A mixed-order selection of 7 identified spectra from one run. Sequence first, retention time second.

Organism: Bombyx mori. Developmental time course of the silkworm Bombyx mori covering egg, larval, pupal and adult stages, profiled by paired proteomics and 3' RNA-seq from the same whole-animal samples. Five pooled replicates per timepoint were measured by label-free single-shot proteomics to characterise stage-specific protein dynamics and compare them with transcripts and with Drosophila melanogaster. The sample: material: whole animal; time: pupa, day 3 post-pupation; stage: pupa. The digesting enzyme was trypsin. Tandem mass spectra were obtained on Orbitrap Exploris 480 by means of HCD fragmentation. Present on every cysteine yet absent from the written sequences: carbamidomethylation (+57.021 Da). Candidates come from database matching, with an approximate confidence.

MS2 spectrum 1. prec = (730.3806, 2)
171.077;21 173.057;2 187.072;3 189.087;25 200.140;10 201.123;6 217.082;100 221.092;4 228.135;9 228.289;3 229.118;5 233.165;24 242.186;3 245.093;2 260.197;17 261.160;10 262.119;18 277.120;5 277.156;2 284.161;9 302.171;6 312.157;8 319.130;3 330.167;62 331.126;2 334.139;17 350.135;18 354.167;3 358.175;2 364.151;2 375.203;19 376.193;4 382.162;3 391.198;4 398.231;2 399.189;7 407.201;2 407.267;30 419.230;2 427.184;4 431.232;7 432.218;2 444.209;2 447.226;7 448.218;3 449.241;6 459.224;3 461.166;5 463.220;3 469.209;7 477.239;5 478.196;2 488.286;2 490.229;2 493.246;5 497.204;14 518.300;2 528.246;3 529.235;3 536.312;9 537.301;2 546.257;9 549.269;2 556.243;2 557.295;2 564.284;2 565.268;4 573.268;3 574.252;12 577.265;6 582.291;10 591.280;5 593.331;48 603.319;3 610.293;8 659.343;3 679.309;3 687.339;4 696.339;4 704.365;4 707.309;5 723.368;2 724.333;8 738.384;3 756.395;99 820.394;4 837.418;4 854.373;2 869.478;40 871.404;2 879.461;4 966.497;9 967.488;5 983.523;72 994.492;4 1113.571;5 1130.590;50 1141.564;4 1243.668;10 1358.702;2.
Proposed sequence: TDLFNIYGEFLK
Probability: 99%
Matched peaks: internal GE (187.072), a2 (189.087), internal NI-CO (200.140), internal DL-CO (201.123), b2 (217.082), internal YG (221.092), internal NI (228.135), internal DL (229.118), internal LF-CO (233.165), y2-H2O (242.186), y2 (260.197), internal LF (261.160), internal FN (262.119), internal EF (277.120), internal IY (277.156), a3 (302.171), b3-H2O (312.157), b3 (330.167), internal GEF (334.139), internal YGE (350.135), internal LFN (375.203), internal NIY (391.198), y3 (407.267), internal GEFL (447.226), internal NIYG (448.218), a4 (449.241), b4-H2O (459.224), internal IYGE (463.220), b4 (477.239), internal LFNI (488.286), internal DLFN (490.229), internal YGEF (497.204), y4-H2O (518.300), y4 (536.312), b5-H2O (573.268), b5-NH3 (574.252), b5 (591.280), y5 (593.331), b6-NH3 (687.339), b6 (704.365), y6-H2O (738.384), y6 (756.395), y7 (869.478), y8-NH3 (966.497), y8 (983.523), y9-NH3 (1113.571), y9 (1130.590), y10 (1243.668), y11 (1358.702)
tR = 113.8 min

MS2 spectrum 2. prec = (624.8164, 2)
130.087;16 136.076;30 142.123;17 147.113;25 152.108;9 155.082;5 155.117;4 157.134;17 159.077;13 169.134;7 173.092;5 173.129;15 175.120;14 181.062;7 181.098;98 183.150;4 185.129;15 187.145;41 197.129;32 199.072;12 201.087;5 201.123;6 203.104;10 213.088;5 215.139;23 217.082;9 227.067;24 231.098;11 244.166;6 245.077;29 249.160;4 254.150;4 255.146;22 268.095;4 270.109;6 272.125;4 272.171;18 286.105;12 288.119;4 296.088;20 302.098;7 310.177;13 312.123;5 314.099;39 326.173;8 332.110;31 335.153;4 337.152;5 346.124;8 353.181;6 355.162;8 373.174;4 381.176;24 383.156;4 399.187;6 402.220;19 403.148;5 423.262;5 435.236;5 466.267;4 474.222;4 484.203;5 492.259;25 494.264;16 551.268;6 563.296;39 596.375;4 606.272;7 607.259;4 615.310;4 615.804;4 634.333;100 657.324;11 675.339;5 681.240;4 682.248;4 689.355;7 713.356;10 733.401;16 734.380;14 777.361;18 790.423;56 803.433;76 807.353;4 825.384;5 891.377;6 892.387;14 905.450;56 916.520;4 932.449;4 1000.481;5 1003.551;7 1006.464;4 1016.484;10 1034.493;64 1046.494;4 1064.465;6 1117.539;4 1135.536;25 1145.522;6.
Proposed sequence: LTEDGVAAGYPR
Probability: 99%
Matched peaks: Imm-Y (136.076), y1 (175.120), a2 (187.145), b2-H2O (197.129), internal TE-CO (203.104), internal TE-H2O (213.088), b2 (215.139), internal ED-CO (217.082), internal ED-H2O (227.067), internal TE (231.098), internal ED (245.077), y2-NH3 (255.146), internal DGV (272.125), y2 (272.171), internal EDG (302.098), b3-H2O (326.173), internal TED (346.124), internal TEDG (403.148), y3 (435.236), y4 (492.259), y5 (563.296), y6 (634.333), y7 (733.401), y8 (790.423), y9 (905.450), y10-H2O (1016.484), y10 (1034.493), y11-H2O (1117.539), y11 (1135.536)
tR = 50.6 min

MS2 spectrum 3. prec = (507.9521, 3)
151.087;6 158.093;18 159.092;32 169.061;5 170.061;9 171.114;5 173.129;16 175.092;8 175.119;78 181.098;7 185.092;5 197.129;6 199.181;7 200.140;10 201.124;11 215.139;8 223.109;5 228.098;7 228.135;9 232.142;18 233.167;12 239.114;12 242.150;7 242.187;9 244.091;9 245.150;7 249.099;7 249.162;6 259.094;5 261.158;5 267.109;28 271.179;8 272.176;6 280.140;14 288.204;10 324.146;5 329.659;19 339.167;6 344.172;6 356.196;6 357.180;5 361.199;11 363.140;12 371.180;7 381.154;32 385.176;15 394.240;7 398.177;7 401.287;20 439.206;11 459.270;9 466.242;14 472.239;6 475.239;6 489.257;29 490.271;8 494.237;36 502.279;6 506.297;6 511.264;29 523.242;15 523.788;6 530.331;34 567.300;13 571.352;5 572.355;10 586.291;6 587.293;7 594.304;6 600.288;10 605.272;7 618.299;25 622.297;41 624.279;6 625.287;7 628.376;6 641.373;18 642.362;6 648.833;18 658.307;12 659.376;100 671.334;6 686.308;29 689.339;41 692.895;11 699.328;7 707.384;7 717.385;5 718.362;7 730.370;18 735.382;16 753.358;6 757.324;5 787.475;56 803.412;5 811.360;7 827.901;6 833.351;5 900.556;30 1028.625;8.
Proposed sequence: HENLQLKEELLR
Probability: 99%
Matched peaks: y1-NH3 (158.093), y1 (175.119), internal NL-CO (200.140), internal NL (228.135), a2 (239.114), internal LQ (242.150), internal LK (242.187), internal EN (244.091), b2-H2O (249.099), internal EE (259.094), b2 (267.109), y2-NH3 (271.179), y2 (288.204), internal ENL-H2O (339.167), internal NLQ (356.196), internal ENL (357.180), b3-H2O (363.140), b3 (381.154), y6^2 (394.240), y3 (401.287), a4 (466.242), b4 (494.237), precursor-NH3^3 (502.279), y8-NH3^2 (506.297), y4 (530.331), y9^2 (571.352), a5 (594.304), b5-NH3 (605.272), b5 (622.297), y10^2 (628.376), y5-H2O (641.373), y5 (659.376), y11^2 (692.895), a6 (707.384), b6-NH3 (718.362), b6 (735.382), y6 (787.475), y7 (900.556), y8 (1028.625)
tR = 57.6 min

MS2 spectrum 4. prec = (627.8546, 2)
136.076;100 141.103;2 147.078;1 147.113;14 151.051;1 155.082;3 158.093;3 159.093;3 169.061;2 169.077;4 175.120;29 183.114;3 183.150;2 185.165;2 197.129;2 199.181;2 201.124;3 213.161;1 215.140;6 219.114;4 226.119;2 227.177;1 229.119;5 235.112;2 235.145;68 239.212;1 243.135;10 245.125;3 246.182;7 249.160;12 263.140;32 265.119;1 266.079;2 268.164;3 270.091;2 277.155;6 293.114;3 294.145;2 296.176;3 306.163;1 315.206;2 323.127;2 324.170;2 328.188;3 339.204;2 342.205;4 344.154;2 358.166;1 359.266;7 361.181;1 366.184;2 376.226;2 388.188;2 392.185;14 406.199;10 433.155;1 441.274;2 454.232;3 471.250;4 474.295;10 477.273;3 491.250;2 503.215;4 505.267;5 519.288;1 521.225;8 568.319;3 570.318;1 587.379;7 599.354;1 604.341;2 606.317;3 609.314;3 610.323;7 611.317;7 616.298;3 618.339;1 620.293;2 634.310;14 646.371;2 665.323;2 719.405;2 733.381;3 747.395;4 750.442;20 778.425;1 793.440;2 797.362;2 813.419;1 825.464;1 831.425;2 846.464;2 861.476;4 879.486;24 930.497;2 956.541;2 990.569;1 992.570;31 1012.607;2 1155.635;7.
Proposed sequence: VYLEYIDLVK
Probability: 99%
Matched peaks: Imm-Y (136.076), y1 (147.113), internal LV-CO (185.165), internal ID-CO (201.124), internal LV (213.161), internal LE-CO (215.140), internal ID (229.119), a2 (235.145), internal LE (243.135), y2 (246.182), internal YL-CO (249.160), b2 (263.140), internal EY-CO (265.119), internal YL (277.155), internal EY (293.114), internal DLV (328.188), internal IDL (342.205), y3 (359.266), b3 (376.226), internal YLE-H2O (388.188), internal YID (392.185), internal YLE (406.199), internal IDLV (441.274), y4 (474.295), a4 (477.273), b4 (505.267), internal EYID (521.225), y5 (587.379), y6 (750.442), y7-H2O (861.476), y7 (879.486), y8 (992.570), y9 (1155.635)
tR = 101.7 min

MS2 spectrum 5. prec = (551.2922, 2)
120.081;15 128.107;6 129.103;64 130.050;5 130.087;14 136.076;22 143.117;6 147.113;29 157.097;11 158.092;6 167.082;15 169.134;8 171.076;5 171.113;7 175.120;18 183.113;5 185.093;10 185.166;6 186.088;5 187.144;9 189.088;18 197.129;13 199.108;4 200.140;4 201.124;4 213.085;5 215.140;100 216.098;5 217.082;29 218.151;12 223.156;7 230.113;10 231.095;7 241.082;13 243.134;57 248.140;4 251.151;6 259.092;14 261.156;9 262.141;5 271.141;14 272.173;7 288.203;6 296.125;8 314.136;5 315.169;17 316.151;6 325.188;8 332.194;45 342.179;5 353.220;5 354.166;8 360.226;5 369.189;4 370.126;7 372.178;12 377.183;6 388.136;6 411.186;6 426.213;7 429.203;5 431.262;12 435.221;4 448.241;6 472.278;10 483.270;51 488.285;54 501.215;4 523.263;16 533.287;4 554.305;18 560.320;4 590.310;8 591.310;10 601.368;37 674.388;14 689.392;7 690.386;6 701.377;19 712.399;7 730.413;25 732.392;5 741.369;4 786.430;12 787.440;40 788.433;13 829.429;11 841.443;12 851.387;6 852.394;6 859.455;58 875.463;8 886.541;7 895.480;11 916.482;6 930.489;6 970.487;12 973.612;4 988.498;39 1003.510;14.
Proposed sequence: IEEELGVNAK
Probability: 99%
Matched peaks: y1-H2O (129.103), y1-NH3 (130.087), internal LG-CO (143.117), y1 (147.113), internal GV (157.097), internal NA-CO (158.092), internal LG (171.113), internal NA (186.088), y2-H2O (200.140), y2-NH3 (201.124), a2 (215.140), y2 (218.151), internal EE-H2O (241.082), b2 (243.134), internal EE (259.092), internal GVN (271.141), y3-NH3 (315.169), y3 (332.194), internal GVNA (342.179), b3-H2O (354.166), internal EEE-H2O (370.126), b3 (372.178), internal EEE (388.136), internal EELG (429.203), y4 (431.262), y5 (488.285), y6 (601.368), y7-H2O (712.399), y7 (730.413), y8-H2O (841.443), y8 (859.455), y9-H2O (970.487), y9 (988.498)
tR = 47.3 min

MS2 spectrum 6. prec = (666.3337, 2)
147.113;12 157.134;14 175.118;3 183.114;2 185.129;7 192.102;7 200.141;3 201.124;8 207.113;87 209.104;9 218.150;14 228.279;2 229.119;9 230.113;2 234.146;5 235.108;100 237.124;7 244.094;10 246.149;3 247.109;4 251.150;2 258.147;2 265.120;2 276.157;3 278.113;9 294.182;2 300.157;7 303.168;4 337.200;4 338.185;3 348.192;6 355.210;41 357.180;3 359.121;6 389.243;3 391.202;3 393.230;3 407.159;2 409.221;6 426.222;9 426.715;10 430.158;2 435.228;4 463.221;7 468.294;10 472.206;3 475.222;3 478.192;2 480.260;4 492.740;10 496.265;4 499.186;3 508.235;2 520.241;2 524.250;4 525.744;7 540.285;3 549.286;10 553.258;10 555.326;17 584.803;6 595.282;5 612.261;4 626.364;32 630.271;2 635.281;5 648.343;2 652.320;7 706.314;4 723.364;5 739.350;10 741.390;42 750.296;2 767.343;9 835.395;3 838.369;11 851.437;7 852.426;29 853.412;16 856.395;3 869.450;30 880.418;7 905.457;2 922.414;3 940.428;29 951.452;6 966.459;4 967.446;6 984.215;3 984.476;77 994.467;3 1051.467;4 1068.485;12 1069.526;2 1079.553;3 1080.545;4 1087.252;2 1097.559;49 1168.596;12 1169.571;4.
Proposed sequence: YALDQDASLHAK
Probability: 99%
Matched peaks: y1 (147.113), internal AL-CO (157.134), internal AL (185.129), y2-H2O (200.141), y2-NH3 (201.124), a2 (207.113), internal HA (209.104), y2 (218.150), internal LD (229.119), b2 (235.108), internal DQ (244.094), internal LH (251.150), internal ALD (300.157), y3-H2O (337.200), y3-NH3 (338.185), b3 (348.192), y3 (355.210), internal LDQ (357.180), internal DQD (359.121), internal ASLH (409.221), y8-H2O^2 (426.222), y8-NH3^2 (426.715), internal DQDA (430.158), y8^2 (435.228), b4 (463.221), y4 (468.294), internal LDQD (472.206), y9^2 (492.740), y10^2 (549.286), y5 (555.326), y11^2 (584.803), y6 (626.364), y7 (741.390), y8-H2O (851.437), y8-NH3 (852.426), y8 (869.450), y9-H2O (966.459), y9-NH3 (967.446), y9 (984.476), y10-H2O (1079.553), y10 (1097.559), y11 (1168.596)
tR = 46.2 min

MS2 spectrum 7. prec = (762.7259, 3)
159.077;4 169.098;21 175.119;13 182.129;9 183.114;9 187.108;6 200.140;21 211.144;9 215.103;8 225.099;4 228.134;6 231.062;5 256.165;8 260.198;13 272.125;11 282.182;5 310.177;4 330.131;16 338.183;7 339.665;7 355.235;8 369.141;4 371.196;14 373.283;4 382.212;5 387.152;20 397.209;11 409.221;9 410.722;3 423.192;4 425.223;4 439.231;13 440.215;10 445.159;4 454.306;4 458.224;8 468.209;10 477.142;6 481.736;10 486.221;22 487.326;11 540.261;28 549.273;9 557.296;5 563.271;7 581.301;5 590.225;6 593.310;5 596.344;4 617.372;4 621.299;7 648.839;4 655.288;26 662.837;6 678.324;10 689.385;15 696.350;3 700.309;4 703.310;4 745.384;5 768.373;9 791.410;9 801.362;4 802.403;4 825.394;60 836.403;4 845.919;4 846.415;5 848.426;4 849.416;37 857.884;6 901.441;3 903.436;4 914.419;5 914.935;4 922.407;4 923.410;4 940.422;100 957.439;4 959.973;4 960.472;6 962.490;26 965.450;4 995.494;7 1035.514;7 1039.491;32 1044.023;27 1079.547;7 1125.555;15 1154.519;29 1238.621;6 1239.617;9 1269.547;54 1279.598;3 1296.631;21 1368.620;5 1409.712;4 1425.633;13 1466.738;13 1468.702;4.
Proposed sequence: KAPALDSHGIGNYLCSDNLLK
Probability: 99%
Matched peaks: b2-H2O (182.129), b2-NH3 (183.114), b2 (200.140), internal GIG (228.134), y2 (260.198), internal PAL (282.182), y3 (373.283), internal PALD (397.209), b8^2 (410.722), b9^2 (439.231), internal CSDN (477.142), y4 (487.326), b12^2 (581.301), b6 (596.344), internal PALDSH (621.299), b13^2 (662.837), y6 (689.385), y12-H2O^2 (696.350), y14^2 (802.403), y15^2 (845.919), y15^2 M+1 (846.415), y7 (849.416), y16^2 (903.436), b18^2 (957.439), y17^2 (959.973), y17^2 M+1 (960.472), y18^2 (995.494), y19-NH3^2 (1035.514), y19^2 (1044.023), y20^2 (1079.547), y9 (1125.555), y10 (1239.617), y11-NH3 (1279.598), y11 (1296.631), y12 (1409.712), y13 (1466.738)
Apparently also in the isolation window: VGVDDVDGIDMAYR [z=2] - y1 (175.119), b3 (256.165), y2 (338.183), b4 (371.196), y3 (409.221), b5 (486.221), y4 (540.261), y5 (655.288), y6 (768.373), y7 (825.394), y8 (940.422), y9 (1039.491), y10 (1154.519), y11 (1269.547), y12 (1368.620), y13 (1425.633)
tR = 83.3 min